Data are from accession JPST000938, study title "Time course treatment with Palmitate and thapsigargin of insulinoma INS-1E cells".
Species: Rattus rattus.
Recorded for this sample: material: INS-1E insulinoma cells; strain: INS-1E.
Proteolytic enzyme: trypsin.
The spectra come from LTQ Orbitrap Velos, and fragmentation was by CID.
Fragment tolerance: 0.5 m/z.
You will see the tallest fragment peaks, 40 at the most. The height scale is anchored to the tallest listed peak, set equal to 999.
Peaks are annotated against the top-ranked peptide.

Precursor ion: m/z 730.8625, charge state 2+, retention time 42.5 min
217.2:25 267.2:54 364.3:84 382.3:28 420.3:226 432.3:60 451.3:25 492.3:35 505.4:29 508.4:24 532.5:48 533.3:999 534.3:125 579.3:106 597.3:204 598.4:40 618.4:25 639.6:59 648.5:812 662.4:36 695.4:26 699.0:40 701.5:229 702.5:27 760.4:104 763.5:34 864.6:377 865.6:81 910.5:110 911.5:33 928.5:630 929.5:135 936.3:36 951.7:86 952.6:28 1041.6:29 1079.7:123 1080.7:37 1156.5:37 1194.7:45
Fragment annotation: 267.2 = y2+, 382.3 = y3+, 597.3 = y5+, 760.4 = y6+, 928.5 = y8+, 1041.6 = y9+, 420.3 = b1+, 533.3 = b2+, 701.5 = b4+, 864.6 = b5+, 951.7 = b6+, 1079.7 = b7+, 1194.7 = b8+, 364.3 = y3-H2O+, 492.3 = y4-H2O+, 579.3 = y5-H2O+, 910.5 = y8-H2O+, 505.4 = a2+, 534.3 = b2+ isotope, 598.4 = y5+ isotope, 702.5 = b4+ isotope, 865.6 = b5+ isotope, 929.5 = y8+ isotope, 952.6 = b6+ isotope, 1080.7 = b7+ isotope
Putative peptide: [+304.2054]-DIPAYSQDTF [99%]
Error: -2.3 ppm
Backbone bonds with an ion: 7 of 9
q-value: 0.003
Precursor neutral mass: 1459.710 Da
Termini: one end was not made by the enzyme